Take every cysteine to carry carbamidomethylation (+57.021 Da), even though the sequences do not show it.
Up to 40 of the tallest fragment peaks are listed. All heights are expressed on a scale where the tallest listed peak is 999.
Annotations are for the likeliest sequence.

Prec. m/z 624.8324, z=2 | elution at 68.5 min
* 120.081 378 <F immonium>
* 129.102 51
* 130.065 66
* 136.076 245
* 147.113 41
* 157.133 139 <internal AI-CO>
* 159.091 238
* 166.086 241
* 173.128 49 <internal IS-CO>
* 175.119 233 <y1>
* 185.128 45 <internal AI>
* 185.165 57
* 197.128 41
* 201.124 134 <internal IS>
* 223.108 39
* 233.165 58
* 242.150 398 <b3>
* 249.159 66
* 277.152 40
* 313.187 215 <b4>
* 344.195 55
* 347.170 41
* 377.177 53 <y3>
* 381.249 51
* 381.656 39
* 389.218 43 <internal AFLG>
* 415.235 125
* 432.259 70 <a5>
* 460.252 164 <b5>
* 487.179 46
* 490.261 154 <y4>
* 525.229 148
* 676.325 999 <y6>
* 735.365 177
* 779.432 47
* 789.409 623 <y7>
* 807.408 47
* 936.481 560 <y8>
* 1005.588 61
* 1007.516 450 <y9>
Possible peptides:
* GAIAFLGEISDR | almost certain
Modified residues: none; Theoretical neutral mass: 1247.6510 Da; Error: -0.6 ppm; Bonds covered: 7 of 11; Precursor neutral mass: 1247.650 Da; Residues whose order the peaks leave open: G1-I3, G7-E8, S10-D11

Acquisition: Peptides were generated by digestion with trypsin. Mass spectrometer Q Exactive, fragmentation HCD.